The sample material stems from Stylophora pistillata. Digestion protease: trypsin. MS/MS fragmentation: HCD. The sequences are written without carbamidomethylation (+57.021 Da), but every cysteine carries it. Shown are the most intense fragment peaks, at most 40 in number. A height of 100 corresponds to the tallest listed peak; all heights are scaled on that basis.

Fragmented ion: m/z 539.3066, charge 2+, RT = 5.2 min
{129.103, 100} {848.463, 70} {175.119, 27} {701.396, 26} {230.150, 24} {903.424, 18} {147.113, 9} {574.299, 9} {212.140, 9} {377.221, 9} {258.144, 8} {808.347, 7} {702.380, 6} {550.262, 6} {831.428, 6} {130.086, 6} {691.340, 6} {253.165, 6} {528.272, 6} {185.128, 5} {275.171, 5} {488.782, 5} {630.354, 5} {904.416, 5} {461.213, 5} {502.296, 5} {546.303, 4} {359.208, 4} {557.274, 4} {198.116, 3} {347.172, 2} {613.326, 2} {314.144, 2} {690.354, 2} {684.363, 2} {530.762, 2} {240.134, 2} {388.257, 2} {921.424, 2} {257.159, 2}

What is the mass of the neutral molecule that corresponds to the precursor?
Computed: 1076.599 Da. Method: (m/z − 1.00728) × 2.

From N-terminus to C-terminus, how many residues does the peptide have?
Its length is 9 residues.

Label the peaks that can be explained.
147.113 is y1, 275.171 is y2, 388.257 is y3, 502.296 is y4, 630.354 is y5, 701.396 is y6, 848.463 is y7, 488.782 is y8++, 230.150 is b2, 377.221 is b3, 690.354 is b6, 129.103 is y1-H2O, 130.086 is y1-NH3, 257.159 is y2-H2O, 258.144 is y2-NH3, 613.326 is y5-NH3, 684.363 is y6-NH3, 831.428 is y7-NH3, 212.140 is b2-H2O, 359.208 is b3-H2O, 314.144 is int AQN, 347.172 is int FAQ, 461.213 is int FAQN

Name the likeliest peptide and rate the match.
* TKFAQNIQK (99%)

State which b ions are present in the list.
b2, b3 and b6.

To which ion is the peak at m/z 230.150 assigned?
Ion b2 is the peak at m/z 230.150: the first 2 residues (TK), charge 1+.

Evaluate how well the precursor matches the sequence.
The theoretical value, m/z 539.3062, yields a relative error of +0.7 ppm.